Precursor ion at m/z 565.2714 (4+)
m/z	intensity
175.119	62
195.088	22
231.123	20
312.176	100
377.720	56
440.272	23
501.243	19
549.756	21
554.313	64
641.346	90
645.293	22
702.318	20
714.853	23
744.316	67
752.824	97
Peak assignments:
312.18 y2
752.82 b15^2
641.35 y5
744.32 b15-17^2
554.31 y4
175.12 y1
377.72 y6^2
440.27 y3
714.85 y12^2
645.29 b7
195.09 int. GH
702.32 b8
501.24 b5
Top candidate: GTRGESGGQTGHTYDISNKHR (secure, 99%)
Monoisotopic mass: 2257.0584 Da; Backbone bonds with an ion: 10 of 20; Order taken from the database: G1-E5, S6-G7, T10-D15

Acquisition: Hand-picked colonies rinsed in filtered seawater, collected on 0.2 µm filters and flash frozen; SDS protein extraction, tube-gel trypsin digestion; 4 h C18 nanoLC gradient on a Q Exactive HF, MS1 m/z 380-1280, data-dependent acquisition. Recorded for this sample: organism: Trichodesmium; material: colonies of mixed morphology; setting: open ocean surface, subtropical Atlantic; extract: SDS protein extract, tryptic digest. The peptides result from digestion with trypsin. Analysis was carried out on Q Exactive HF.